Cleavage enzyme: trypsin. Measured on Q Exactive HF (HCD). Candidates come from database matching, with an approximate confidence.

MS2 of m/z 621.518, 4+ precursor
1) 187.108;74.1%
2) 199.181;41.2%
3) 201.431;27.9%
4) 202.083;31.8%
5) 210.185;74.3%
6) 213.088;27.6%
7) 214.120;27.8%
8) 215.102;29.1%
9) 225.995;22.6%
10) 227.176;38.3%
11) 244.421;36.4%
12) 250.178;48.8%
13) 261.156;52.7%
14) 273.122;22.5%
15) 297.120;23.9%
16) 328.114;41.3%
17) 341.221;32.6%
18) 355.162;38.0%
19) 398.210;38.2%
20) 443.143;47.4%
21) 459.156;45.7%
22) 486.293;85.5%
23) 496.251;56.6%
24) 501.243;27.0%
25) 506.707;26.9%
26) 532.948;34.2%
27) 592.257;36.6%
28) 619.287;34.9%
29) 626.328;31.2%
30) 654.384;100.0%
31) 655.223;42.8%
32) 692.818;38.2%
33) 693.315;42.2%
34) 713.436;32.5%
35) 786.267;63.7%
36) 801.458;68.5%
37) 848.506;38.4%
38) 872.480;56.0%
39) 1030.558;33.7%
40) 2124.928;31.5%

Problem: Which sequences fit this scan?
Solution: N[+0.9840]PDDPDMVDVFMDHLDIDHNK
Probability correct: 98%
Alternative assignments: -

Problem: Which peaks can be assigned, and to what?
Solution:
b2 213.088
y2 261.156
b3 328.114
y3 398.210
b4 443.143
internal-DPDM 459.156
y8²⁺ 496.251
y10²⁺ 619.287
y5 626.328
b6 655.223
y11²⁺ 692.818
y11²⁺ isotope 693.315
b7 786.267

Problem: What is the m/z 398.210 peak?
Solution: The peak at m/z 398.210 comes from y3, that is, the last 3 residues (HNK), charge 1+.

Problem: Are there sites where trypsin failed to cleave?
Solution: None present.